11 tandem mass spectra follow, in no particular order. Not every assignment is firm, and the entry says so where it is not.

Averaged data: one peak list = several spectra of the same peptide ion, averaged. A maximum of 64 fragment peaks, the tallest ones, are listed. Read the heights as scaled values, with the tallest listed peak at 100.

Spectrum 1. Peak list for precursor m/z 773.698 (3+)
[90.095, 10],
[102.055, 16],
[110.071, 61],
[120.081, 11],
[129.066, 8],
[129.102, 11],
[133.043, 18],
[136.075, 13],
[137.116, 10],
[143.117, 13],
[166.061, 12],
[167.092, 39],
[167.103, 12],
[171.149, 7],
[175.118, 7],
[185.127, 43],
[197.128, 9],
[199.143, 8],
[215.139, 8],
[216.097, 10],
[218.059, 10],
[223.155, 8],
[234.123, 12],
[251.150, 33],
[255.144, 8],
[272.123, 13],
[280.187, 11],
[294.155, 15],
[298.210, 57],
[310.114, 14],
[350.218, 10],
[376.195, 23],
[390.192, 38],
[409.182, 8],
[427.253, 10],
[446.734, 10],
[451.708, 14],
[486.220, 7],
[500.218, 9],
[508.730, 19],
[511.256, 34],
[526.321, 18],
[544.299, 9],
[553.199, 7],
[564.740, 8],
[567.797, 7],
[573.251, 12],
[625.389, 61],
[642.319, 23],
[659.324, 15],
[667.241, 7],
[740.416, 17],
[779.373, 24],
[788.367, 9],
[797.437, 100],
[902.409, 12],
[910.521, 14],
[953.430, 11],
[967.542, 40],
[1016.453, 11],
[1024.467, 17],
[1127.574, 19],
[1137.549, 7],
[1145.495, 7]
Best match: LHVH[Carbamidomethyl]DENNEC[Carbamidomethyl]GIGDVVEIR[Carbamidomethyl] (probable)
Molecular formula: C95H151N31O35S | Protein: Small ribosomal subunit protein uS17 (rpsQ, P0AG63)
Explained peaks: 110.071 -> imm(H); 251.150 -> b2; 508.730 -> b8(2+); 133.043 -> imm(C(cam)); 102.055 -> imm(E); 659.324 -> b5; 451.708 -> b7(2+); 272.123 -> int. GDV; 573.251 -> b9(2+); 902.409 -> b7; 1016.453 -> b8; 350.218 -> b3; 500.218 -> b8-NH3(2+); 544.299 -> b4; 788.367 -> b6; 564.740 -> b9-NH3(2+); 223.155 -> a2; 409.182 -> int. VH[Carbamidomethyl]D; 1145.495 -> b9; 553.199 -> int. H[Carbamidomethyl]DEN

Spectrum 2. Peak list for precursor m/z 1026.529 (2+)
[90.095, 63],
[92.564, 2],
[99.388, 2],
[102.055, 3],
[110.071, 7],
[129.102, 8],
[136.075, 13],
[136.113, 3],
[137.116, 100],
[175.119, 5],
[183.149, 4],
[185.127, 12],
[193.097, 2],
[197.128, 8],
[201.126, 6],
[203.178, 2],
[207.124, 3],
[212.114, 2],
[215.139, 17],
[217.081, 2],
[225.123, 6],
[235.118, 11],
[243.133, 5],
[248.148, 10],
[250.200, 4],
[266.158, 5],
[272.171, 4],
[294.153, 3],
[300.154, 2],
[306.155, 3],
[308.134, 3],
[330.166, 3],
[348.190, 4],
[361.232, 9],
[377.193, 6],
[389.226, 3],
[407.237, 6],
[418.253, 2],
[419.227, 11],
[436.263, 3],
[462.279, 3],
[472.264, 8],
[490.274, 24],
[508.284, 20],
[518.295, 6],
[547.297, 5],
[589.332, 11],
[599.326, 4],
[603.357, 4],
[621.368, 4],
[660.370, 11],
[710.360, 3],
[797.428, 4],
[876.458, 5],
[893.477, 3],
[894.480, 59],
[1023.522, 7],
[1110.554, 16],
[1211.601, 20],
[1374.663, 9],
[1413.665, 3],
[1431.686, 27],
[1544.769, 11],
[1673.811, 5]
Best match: ELK[Label:13C(6)15N(2)]ELGYTSEPHAAVAYR[Label:13C(6)15N(4)] (secure)
Molecular formula: C79[13C]12H140N18[15N]6O29 | Protein: Threonine synthase (thrC, P00934)
Explained peaks: 894.480 -> y8; 1431.686 -> y13; 490.274 -> b4-H2O; 1211.601 -> y11; 508.284 -> b4; 215.139 -> a2; 1110.554 -> y10; 136.075 -> imm(Y); 185.127 -> y1; 1544.769 -> y14; 660.370 -> y6; 235.118 -> int. PH; 589.332 -> y5; 419.227 -> y3; 248.148 -> int. K[Label:13C(6)15N(2)]E-H2O; 361.232 -> b3-H2O; 1374.663 -> y12; 110.071 -> imm(H); 1023.522 -> y9; 518.295 -> y4; 225.123 -> b2-H2O; 377.193 -> int. PHAA; 266.158 -> int. K[Label:13C(6)15N(2)]E; 1673.811 -> y15; 547.297 -> int. PHAAVA; 243.133 -> b2; 250.200 -> int. LK[Label:13C(6)15N(2)]; 797.428 -> y7; 348.190 -> y2; 621.368 -> b5; 603.357 -> b5-H2O; 436.263 -> int. K[Label:13C(6)15N(2)]ELG; 306.155 -> int. PHA; 1413.665 -> y13-H2O; 207.124 -> int. PH-CO; 102.055 -> a1; 217.081 -> int. SE; 300.154 -> int. ELG

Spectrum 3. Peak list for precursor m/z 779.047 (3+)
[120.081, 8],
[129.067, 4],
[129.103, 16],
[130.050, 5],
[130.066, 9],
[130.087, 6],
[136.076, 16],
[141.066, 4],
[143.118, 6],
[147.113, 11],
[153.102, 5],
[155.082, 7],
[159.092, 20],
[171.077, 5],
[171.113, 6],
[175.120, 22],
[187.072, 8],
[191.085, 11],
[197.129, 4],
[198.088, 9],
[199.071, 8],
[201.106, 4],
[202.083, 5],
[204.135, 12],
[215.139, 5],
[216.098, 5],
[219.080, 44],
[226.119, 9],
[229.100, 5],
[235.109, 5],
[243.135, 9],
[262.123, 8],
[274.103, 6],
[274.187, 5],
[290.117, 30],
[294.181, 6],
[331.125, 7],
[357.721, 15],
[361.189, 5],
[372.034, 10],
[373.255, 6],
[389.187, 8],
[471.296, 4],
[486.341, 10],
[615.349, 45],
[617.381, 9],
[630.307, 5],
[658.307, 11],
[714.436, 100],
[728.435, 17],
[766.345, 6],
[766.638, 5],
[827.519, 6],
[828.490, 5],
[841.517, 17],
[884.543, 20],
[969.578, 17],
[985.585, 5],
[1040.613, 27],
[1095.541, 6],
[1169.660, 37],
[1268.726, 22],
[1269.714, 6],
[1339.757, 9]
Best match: AST[Carbamidomethyl]TMDVQSAADDTGLPMLVVR (probable)
Molecular formula: C96H163N27O36S2 | Protein: Outer membrane protein assembly factor BamC (bamC, P0A903)
Explained peaks: 714.436 -> y6; 175.120 -> y1; 884.543 -> y8; 357.721 -> y6(2+); 486.341 -> y4; 617.381 -> y5; 827.519 -> y7; 274.103 -> int. DTG; 373.255 -> y3; 274.187 -> y2; 985.585 -> y9; 141.066 -> b2-H2O

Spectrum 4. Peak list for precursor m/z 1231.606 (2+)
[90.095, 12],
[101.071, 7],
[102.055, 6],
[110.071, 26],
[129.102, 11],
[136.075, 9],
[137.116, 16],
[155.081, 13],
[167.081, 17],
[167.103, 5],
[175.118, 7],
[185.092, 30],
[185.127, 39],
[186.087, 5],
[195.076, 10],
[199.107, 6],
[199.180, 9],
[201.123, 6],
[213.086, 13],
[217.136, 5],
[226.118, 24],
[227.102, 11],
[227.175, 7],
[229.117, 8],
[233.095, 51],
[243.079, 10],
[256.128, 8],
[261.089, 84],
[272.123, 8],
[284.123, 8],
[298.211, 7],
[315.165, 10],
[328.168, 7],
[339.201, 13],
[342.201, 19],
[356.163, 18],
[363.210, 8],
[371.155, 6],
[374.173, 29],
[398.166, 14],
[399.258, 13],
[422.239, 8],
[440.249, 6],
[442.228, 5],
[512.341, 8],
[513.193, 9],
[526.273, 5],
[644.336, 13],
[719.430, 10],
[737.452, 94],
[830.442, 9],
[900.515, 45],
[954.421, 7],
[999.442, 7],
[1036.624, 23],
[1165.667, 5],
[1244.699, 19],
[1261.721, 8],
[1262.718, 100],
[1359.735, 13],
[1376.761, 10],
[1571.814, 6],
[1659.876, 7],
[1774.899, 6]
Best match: EMLLDAM[Carbamidomethyl]ENPEK[Carbamidomethyl]YPQLTIR[Carbamidomethyl] (uncertain) or EMLLDAM[Carbamidomethyl]ENPE[Carbamidomethyl]KYPQLTIR[Carbamidomethyl] (outside chance)
These differ only in where the modification sits.
Explained peaks (first sequence): 261.089 -> b2; 233.095 -> a2; 374.173 -> b3; 342.201 -> int. LLD; 1244.699 -> y9-NH3; 356.163 -> b3-H2O; 339.201 -> int. PQL; 243.079 -> b2-H2O; 136.075 -> imm(Y); 1261.721 -> y9; 101.071 -> imm(Q); 102.055 -> a1; 440.249 -> int. PQLT

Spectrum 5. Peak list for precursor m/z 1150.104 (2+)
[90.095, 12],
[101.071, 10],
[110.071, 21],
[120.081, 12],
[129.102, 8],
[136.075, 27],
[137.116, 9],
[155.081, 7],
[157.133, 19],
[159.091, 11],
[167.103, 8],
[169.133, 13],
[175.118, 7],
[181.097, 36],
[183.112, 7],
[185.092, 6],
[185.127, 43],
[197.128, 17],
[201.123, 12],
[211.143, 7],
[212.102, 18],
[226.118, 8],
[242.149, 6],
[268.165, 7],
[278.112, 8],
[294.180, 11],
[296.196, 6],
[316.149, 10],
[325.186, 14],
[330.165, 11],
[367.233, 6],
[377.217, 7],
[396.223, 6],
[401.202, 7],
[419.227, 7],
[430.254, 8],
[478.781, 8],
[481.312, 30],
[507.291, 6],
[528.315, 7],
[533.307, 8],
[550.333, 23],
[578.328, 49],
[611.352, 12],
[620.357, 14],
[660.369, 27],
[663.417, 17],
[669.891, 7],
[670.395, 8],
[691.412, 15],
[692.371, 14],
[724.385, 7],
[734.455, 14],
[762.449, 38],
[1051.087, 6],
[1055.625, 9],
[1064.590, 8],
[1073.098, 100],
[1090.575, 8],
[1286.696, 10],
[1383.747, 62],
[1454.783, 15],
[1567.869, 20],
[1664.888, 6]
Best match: [Carboxymethyl]-AIVMPNLAPPVTTVEAAVAYR[Carboxymethyl] (uncertain)
Explained peaks: 136.075 -> imm(Y)

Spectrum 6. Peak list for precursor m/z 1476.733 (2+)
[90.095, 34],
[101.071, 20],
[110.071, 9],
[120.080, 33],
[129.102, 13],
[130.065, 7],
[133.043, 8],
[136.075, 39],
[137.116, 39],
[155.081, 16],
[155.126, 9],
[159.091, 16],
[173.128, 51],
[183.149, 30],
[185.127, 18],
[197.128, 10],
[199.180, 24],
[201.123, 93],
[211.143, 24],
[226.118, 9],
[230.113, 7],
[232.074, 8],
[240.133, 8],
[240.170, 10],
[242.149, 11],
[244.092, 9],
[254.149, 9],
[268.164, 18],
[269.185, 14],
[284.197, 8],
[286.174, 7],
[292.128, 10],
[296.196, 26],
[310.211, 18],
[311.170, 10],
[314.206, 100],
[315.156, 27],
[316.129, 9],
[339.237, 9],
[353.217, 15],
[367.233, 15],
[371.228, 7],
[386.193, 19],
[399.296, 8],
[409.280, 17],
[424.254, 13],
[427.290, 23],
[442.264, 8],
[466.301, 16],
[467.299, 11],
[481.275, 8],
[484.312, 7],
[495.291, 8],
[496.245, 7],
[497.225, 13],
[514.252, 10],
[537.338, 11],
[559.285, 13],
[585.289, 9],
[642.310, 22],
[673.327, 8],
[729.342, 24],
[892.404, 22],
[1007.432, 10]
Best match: S[Carbamidomethyl]ILILGAGPIVIGQAC[Carbamidomethyl]EFD[Carbamidomethyl]YSGAQAC[Carbamidomethyl]K (outside chance) or S[Carbamidomethyl]ILILGAGPIVIGQAC[Carbamidomethyl]E[Carbamidomethyl]FDYSGAQAC[Carbamidomethyl]K (outside chance)
These differ only in where the modification sits.
Explained peaks (first sequence): 136.075 -> imm(Y); 120.080 -> imm(F); 101.071 -> imm(Q); 466.301 -> b4-H2O; 353.217 -> b3-H2O; 129.102 -> y1-H2O; 467.299 -> b4-H2O iso1; 240.133 -> b2-H2O; 133.043 -> imm(C(cam)); 484.312 -> b4; 371.228 -> b3

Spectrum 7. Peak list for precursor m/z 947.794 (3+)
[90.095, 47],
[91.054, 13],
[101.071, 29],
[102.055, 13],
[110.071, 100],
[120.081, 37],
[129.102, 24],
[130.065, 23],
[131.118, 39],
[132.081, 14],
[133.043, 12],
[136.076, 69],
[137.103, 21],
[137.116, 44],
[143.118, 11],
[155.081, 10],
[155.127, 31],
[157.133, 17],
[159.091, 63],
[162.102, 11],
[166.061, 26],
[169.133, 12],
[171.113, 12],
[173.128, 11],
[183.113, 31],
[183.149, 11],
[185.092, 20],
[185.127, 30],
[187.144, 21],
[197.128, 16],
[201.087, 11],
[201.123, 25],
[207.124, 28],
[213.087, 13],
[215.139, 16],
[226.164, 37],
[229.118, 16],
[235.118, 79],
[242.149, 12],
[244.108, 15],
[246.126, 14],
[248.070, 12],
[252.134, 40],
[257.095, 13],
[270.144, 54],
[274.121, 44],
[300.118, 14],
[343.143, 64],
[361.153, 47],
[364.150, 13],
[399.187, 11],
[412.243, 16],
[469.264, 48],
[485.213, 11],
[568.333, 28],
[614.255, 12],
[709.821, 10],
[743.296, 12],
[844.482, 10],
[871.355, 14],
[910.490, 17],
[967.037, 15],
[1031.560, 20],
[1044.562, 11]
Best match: [Carbamidomethyl]-ICSIPH[Carbamidomethyl]PSYH[Carbamidomethyl]EEQLAEYIVGWAK (outside chance)
Explained peaks: 110.071 -> imm(H); 136.076 -> imm(Y); 343.143 -> b3-H2O; 159.091 -> imm(W); 361.153 -> b3; 274.121 -> b2; 101.071 -> imm(Q); 201.123 -> y2-NH3; 129.102 -> y1-H2O; 246.126 -> a2; 364.150 -> int. AEY; 102.055 -> imm(E); 171.113 -> b1; 143.118 -> a1

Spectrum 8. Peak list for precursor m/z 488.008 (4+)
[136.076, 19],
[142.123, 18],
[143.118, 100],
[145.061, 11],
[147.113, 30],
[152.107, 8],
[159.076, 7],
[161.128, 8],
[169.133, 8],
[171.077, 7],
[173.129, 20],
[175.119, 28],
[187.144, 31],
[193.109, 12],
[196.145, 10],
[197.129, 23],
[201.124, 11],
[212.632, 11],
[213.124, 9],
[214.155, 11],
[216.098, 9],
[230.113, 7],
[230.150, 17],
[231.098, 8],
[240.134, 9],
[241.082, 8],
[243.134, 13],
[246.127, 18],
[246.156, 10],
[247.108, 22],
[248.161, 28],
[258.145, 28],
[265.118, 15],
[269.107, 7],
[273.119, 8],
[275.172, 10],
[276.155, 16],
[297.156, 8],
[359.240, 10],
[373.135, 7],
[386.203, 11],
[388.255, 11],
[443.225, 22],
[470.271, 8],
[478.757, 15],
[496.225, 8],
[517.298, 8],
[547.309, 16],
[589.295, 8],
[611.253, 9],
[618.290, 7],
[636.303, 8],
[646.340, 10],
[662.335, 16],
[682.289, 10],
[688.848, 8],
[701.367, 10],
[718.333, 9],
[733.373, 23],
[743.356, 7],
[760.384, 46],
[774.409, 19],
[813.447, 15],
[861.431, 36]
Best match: IS[Carbamidomethyl]GAGIQESHVHDVTITK (probable)
Molecular formula: C83H137N25O29 | Protein: Inosine-5'-monophosphate dehydrogenase (guaB, P0ADG7)
Explained peaks: 147.113 -> y1; 258.145 -> b2; 248.161 -> y2; 443.225 -> b5; 230.150 -> a2; 813.447 -> y7; 386.203 -> b4; 240.134 -> b2-H2O; 297.156 -> b3-H2O; 688.848 -> y12-NH3(2+)

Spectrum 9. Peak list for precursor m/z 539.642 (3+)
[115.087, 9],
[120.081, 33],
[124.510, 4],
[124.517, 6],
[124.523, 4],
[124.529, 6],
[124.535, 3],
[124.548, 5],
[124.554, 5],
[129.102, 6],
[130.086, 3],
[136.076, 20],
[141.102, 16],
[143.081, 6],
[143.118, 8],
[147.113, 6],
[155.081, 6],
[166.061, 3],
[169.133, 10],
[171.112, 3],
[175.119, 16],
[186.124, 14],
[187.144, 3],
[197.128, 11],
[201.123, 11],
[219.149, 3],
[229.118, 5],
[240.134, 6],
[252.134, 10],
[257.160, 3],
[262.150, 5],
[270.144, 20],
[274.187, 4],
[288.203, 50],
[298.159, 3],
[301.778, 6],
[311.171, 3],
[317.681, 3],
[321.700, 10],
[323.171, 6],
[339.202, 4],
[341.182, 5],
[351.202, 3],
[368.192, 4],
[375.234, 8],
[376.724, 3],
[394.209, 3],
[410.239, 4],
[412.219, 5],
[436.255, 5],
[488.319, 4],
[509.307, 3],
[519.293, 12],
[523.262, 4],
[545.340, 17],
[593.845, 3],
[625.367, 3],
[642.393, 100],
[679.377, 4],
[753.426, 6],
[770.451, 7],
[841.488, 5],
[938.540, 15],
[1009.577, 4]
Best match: AAPATP[Dimethyl]AAPAQPGLLSR (secure)
Molecular formula: C72H121N21O21 | Protein: Ribonuclease E (rne, P21513)
Explained peaks: 642.393 -> y6; 270.144 -> int. PAT; 545.340 -> y5; 175.119 -> y1; 938.540 -> y9; 519.293 -> b6-H2O; 197.128 -> int. P[Dimethyl]A; 201.123 -> int. LS; 169.133 -> int. P[Dimethyl]A-CO; 321.700 -> y6(2+); 252.134 -> int. PAT-H2O; 115.087 -> a2; 143.118 -> int. GL-CO; 375.234 -> y3; 770.451 -> y7; 240.134 -> b3; 155.081 -> int. PG; 143.081 -> b2; 753.426 -> y7-NH3; 841.488 -> y8; 412.219 -> b5; 436.255 -> int. P[Dimethyl]AAPA; 262.150 -> y2; 341.182 -> int. APAT; 368.192 -> int. APAQ; 488.319 -> y4; 1009.577 -> y10; 679.377 -> b8; 625.367 -> y6-NH3; 311.171 -> b4; 171.112 -> int. GL; 376.724 -> y7-H2O(2+); 394.209 -> b5-H2O

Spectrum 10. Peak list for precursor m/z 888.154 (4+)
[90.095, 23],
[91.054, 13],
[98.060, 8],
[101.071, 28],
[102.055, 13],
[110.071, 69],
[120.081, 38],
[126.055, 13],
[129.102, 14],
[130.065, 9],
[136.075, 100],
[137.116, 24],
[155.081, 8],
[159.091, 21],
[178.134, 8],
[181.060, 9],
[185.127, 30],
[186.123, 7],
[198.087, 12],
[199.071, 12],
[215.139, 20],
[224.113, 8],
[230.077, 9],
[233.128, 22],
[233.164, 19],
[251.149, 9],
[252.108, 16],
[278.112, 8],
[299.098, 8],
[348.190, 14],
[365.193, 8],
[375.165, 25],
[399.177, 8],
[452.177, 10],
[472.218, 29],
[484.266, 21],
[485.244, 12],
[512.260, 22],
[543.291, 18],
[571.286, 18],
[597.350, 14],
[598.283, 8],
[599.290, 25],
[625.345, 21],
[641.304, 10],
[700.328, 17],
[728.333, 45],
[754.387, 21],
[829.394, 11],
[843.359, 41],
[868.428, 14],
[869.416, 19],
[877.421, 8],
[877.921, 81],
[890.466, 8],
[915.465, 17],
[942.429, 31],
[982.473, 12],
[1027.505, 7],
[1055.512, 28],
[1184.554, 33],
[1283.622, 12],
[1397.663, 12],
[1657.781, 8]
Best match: LFNHLENNQSQSN[Deamidated]GGYPPYNVELVDENHYR[Deamidated] (outside chance) or LFNHLENNQSQSNGGYPPYN[Deamidated]VELVDENHYR[Deamidated] (outside chance) or LFNHLENNQSQSN[Deamidated]GGYPPYN[Deamidated]VELVDENHYR (outside chance)
These differ only in where the modification sits.
Explained peaks (first sequence): 136.075 -> imm(Y); 110.071 -> imm(H); 120.081 -> imm(F); 472.218 -> int. PPYN; 101.071 -> imm(Q); 375.165 -> int. PYN; 599.290 -> b10(2+); 512.260 -> b4; 484.266 -> a4; 625.345 -> b5; 754.387 -> b6; 233.164 -> a2; 571.286 -> int. PPYNV; 700.328 -> int. PPYNVE; 868.428 -> b7; 597.350 -> a5; 102.055 -> imm(E); 982.473 -> b8; 230.077 -> int. N[Deamidated]GG; 399.177 -> int. FNH; 278.112 -> int. GGY; 365.193 -> int. NHL

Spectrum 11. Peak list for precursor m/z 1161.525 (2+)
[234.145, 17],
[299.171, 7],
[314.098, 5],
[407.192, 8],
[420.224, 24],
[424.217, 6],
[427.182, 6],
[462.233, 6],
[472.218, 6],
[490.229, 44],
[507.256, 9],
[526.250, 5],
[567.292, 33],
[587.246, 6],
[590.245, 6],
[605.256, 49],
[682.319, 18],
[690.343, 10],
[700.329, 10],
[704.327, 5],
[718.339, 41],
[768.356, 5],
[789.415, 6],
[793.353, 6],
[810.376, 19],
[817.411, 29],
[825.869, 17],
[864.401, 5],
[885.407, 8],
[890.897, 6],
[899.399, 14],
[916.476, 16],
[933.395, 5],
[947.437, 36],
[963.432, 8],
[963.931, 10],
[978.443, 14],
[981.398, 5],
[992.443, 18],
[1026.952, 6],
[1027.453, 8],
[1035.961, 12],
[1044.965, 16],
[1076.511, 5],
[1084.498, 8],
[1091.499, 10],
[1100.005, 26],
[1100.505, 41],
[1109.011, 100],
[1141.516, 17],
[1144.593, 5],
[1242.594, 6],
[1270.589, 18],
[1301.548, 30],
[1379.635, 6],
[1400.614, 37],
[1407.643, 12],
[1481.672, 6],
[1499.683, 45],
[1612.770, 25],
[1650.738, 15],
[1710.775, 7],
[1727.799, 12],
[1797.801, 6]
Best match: KYDM[Carbamidomethyl]DLVVC[Carbamidomethyl]GHHQDFWSK (probable)
Molecular formula: C103H148N28O30S2 | Protein: Universal stress protein A (uspA, P0AED0)
Explained peaks: 1499.683 -> y12; 1400.614 -> y11; 947.437 -> y7; 567.292 -> y4; 1301.548 -> y10; 1612.770 -> y13; 420.224 -> y3; 810.376 -> y6; 682.319 -> y5; 234.145 -> y2; 1141.516 -> y9; 1044.965 -> b16(2+); 1727.799 -> y14; 1084.498 -> y8; 407.192 -> b3; 1710.775 -> y14-NH3; 793.353 -> y6-NH3; 1481.672 -> y12-H2O; 864.401 -> y14(2+)

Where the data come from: Source organism: Escherichia coli. Fragmentation: HCD.